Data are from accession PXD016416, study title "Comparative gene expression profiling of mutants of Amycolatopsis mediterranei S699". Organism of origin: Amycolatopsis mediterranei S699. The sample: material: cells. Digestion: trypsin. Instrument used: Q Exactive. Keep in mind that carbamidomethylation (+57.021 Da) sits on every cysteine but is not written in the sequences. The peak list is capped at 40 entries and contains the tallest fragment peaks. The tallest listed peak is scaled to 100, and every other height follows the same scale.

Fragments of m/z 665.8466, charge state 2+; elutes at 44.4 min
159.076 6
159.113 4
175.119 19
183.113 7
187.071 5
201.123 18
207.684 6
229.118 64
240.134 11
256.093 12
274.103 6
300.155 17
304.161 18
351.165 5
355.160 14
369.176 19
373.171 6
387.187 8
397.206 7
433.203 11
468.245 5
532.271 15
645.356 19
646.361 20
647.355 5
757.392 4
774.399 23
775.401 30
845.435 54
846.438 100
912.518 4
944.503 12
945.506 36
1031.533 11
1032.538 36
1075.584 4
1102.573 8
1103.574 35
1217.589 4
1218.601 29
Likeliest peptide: IDASVAELVEER - 0.99
Modifications: none | Calculated monoisotopic mass: 1329.6776 Da | Mass error: +0.8 ppm | Bond coverage: 11 of 11 | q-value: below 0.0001 | Protein's organism: Amycolatopsis mediterranei | Residues whose order the peaks leave open: none
Assigned peaks:
229.118: b2
845.435: y7
774.399: y6
369.176: b4-H2O
645.356: y5
175.119: y1
304.161: y2
201.123: a2
300.155: b3
532.271: y4
256.093: int. DAS-H2O
944.503: y8
1031.533: y9
433.203: y3
387.187: b4
1102.573: y10
373.171: int. DASV
274.103: int. DAS
159.076: int. AS
468.245: b5-H2O
187.071: int. DA
1217.589: y11